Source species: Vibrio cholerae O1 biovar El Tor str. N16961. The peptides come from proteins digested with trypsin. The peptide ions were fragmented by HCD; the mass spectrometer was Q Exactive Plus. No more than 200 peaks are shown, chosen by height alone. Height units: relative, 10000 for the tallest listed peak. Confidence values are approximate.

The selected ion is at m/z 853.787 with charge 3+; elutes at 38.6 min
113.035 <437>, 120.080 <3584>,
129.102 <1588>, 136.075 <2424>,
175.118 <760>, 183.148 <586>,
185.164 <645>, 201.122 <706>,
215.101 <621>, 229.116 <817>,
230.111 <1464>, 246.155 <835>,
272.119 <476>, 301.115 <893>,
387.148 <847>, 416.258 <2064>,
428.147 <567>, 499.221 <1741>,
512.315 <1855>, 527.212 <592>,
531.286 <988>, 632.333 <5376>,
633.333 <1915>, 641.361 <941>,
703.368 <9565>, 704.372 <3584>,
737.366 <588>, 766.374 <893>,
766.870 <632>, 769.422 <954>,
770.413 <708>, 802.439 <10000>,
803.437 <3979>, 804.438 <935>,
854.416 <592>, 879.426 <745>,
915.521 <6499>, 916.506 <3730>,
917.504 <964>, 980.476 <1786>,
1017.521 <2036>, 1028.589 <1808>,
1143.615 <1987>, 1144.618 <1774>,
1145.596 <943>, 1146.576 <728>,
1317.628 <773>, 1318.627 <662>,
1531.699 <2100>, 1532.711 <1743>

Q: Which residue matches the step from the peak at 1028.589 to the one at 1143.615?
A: A gap of 115.026 fits aspartate (D), residue mass 115.027.

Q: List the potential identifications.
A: ERILEQFTQGDVDILVATDVAAR
Confidence: 0.99

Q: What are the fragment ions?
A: 120.08 immonium F, 175.12 y1, 201.12 int DI-CO, 215.10 int DV, 229.12 int DI, 230.11 int TQ, 246.16 y2, 301.12 int QGD, 387.15 int GDVD, 416.26 y4, 512.32 b4, 531.29 y5, 632.33 y6, 633.33 y6 M+1, 641.36 b5, 703.37 y7, 704.37 y7 M+1, 766.37 b13++, 766.87 b13++ M+1, 769.42 b6, 802.44 y8, 803.44 y8 M+1, 804.44 y8 M+2, 915.52 y9, 1017.52 b8, 1028.59 y10, 1143.62 y11, 1144.62 y11 M+1, 1145.60 b9, 1317.63 b11, 1318.63 b11 M+1

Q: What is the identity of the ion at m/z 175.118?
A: m/z: 175.118 | Ion: y1 | Description: the last residue (R), charge 1+

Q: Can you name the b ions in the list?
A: b4, b5, b6, b8, b9, b11 and b13.

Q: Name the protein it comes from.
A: ATP-dependent RNA helicase RhlB (rhlB, Q9KV52), residues 296 to 318.